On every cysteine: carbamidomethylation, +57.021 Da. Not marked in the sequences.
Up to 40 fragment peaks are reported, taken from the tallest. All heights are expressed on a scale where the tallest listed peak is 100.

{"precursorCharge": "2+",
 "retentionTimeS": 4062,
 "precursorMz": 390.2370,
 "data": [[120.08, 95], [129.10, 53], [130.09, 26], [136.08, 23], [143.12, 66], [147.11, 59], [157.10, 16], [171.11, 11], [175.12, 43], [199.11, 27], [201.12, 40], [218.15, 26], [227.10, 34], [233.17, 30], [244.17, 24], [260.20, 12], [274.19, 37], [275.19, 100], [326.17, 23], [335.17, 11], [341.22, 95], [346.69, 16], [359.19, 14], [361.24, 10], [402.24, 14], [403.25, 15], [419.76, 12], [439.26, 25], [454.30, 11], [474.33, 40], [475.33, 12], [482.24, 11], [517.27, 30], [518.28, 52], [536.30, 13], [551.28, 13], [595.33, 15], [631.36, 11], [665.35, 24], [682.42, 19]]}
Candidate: PEVLPPK, 0.99
Modifications: none
Theoretical neutral mass: 778.4589 Da
Precursor mass error: +0.7 ppm
Backbone bonds with an ion: 6 of 6
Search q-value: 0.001
From protein: Titin (TTN, Q8WZ42)
Residues: 11423-11429
Organism: Homo sapiens
Termini: one end was not made by the enzyme
Identified fragments: 129.10 is y1-H2O; 130.09 is y1-NH3; 147.11 is y1; 199.11 is a2; 227.10 is b2; 244.17 is y2; 326.17 is b3; 341.22 is y3; 439.26 is b4; 454.30 is y4; 682.42 is y6

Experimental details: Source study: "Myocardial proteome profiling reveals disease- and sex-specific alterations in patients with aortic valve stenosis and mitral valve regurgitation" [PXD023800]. In terms of species, the sample is from Homo sapiens. The digesting enzyme was trypsin. Acquired with HCD fragmentation.